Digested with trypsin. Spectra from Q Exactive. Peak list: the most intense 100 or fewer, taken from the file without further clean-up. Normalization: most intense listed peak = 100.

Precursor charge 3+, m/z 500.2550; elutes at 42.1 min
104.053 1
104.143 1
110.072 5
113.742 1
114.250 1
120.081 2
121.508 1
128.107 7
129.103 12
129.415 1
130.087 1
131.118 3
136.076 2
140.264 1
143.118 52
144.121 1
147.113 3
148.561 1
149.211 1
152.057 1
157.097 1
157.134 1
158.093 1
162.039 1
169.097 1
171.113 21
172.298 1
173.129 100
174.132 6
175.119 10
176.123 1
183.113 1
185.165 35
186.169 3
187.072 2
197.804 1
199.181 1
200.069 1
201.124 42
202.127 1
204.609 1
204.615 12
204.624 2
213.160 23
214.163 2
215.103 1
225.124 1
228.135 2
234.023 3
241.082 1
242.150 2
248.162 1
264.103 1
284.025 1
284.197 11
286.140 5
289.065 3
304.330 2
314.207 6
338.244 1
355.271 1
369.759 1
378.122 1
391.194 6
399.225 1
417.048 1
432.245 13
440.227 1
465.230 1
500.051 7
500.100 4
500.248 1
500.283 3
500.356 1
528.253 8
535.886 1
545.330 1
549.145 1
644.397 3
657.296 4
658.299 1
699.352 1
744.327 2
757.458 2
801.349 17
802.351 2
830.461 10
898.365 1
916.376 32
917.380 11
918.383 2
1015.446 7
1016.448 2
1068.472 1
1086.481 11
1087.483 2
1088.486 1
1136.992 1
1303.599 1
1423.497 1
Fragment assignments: 173.13 is a2 | 143.12 is int(VA-CO) | 201.12 is b2 | 185.17 is int(VL-CO) | 916.38 is y8 | 213.16 is int(VL) | 171.11 is int(VA) | 801.35 is y7 | 284.20 is int(LVA) | 1086.48 is y10 | 917.38 is y8 iso1 | 175.12 is y1 | 528.25 is y4 | 1015.45 is y9 | 314.21 is b3 | 391.19 is y3 | 174.13 is a2 iso1 | 286.14 is int(AVD) | 110.07 is imm H | 657.30 is y5 | 186.17 is int(VL-CO) iso1 | 802.35 is y7 iso1 | 1016.45 is y9 iso1 | 1087.48 is y10 iso1 | 744.33 is y6 | 214.16 is int(VL) iso1 | 918.38 is y8 iso2 | 202.13 is b2 iso1 | 658.30 is y5 iso1 | 1088.49 is y10 iso2 | 898.37 is y8-H2O | 176.12 is y1 iso1 | 144.12 is int(VA-CO) iso1 | 183.11 is b2-H2O | 699.35 is y13++ | 1068.47 is y10-H2O | 215.10 is int(VD) | 158.09 is y1-NH3
Putative IDs:
1. TVLVAVDGSEHSER (prob. 99%)
Mods: none | Chemical formula: C62H103N19O24 | Error: +0.6 ppm | Intensity explained: 76% | Bonds covered: 12 of 13 | Order taken from the database: S12-E13